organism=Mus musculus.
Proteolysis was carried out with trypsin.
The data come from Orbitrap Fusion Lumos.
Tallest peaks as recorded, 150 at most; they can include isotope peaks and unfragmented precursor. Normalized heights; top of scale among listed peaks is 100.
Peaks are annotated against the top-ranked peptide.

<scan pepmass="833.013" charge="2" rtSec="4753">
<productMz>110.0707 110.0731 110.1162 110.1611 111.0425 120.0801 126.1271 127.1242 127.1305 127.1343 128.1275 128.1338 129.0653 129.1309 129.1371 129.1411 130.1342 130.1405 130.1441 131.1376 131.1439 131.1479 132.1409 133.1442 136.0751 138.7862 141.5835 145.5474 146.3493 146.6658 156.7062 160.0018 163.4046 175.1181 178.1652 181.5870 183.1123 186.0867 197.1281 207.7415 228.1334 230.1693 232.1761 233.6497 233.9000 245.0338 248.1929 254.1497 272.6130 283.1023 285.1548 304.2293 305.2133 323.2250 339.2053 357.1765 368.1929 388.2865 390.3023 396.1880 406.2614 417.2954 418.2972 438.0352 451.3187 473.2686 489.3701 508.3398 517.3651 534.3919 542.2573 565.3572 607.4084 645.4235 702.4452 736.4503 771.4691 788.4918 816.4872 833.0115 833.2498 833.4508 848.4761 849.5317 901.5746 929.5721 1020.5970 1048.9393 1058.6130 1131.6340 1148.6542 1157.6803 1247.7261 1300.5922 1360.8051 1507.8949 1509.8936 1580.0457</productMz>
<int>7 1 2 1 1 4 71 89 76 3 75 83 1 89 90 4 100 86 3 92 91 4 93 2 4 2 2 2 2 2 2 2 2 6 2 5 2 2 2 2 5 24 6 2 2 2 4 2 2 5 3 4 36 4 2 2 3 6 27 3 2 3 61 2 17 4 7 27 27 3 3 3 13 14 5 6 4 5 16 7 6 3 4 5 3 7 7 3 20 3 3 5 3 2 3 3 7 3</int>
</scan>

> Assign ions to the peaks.
tag reporter 130.1342; tag reporter 132.1409; tag reporter 131.1376; tag reporter 131.1439; tag reporter 129.1371; tag reporter 127.1242; tag reporter 129.1309; tag reporter 130.1405; tag reporter 128.1338; tag reporter 127.1305; tag reporter 128.1275; tag reporter 126.1271; b1 418.2972; cleaved tag 305.2133; b2 517.3651; a1 390.3023; y2 508.3398; b7 1058.6130; y1 451.3187; b5 816.4872; b3 645.4235; y3 607.4084; y7 1020.5970; a2 489.3701; parent++ 833.0115; b6 929.5721; y4 736.4503; b4 702.4452; y5 849.5317; int(VQ) 228.1334; a5 788.4918; b8 1157.6803; tag reporter 129.1411; tag reporter 131.1479; tag reporter 127.1343; int(VQG) 285.1548; a6 901.5746; y9 1247.7261; y8 1148.6542; y8-NH3 1131.6340; tag reporter 130.1441; int(NLE) 357.1765; int(QG) 186.0867; tag reporter 133.1442

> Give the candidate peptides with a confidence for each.
(+304.21)-LVQGNLEVGK(+304.21)
Confidence in the match: 0.99

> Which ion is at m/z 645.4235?
Ion: b3. m/z: 645.4235. Corresponds to the first 3 residues (LVQ), charge 1+.

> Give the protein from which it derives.
Villin-like protein (Vill, Q91YD6), residues 363 to 372.

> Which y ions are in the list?
y1, y2, y3, y4, y5, y7, y8 and y9.